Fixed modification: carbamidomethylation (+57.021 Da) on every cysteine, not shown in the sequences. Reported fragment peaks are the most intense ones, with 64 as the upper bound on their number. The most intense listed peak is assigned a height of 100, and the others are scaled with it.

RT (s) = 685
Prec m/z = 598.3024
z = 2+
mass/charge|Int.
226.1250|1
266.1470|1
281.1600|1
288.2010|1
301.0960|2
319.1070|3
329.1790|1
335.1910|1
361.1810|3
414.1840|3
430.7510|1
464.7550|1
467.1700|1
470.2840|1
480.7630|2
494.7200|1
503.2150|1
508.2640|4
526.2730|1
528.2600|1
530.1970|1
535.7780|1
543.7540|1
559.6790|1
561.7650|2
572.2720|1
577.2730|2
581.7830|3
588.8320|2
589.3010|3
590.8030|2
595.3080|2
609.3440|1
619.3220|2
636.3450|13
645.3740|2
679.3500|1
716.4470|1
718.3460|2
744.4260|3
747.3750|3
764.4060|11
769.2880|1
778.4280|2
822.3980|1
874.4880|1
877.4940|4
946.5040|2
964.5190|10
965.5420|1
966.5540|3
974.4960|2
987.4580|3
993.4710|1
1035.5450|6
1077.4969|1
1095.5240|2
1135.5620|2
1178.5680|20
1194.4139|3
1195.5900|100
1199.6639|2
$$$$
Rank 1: CASLQKFGER
Reliability: 0.45
Other possibilities: CASIQKFGER - 0.45
Leucine and isoleucine cannot be told apart here.
What each peak is under the best match: 301.10: b3-H2O | 319.11: b3 | 329.18: int. SLQ | 361.18: y3 | 414.18: b4-H2O | 589.30: precursor-H2O^2+ | 619.32: y5-NH3 | 636.35: y5 | 747.38: y6-NH3 | 764.41: y6 | 877.49: y7 | 946.50: y8-H2O | 964.52: y8 | 1035.55: y9 | 1195.59: precursor

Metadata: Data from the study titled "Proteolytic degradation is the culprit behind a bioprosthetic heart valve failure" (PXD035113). Origin (species): Homo sapiens. The proteins were cleaved with trypsin. Instrument = maXis.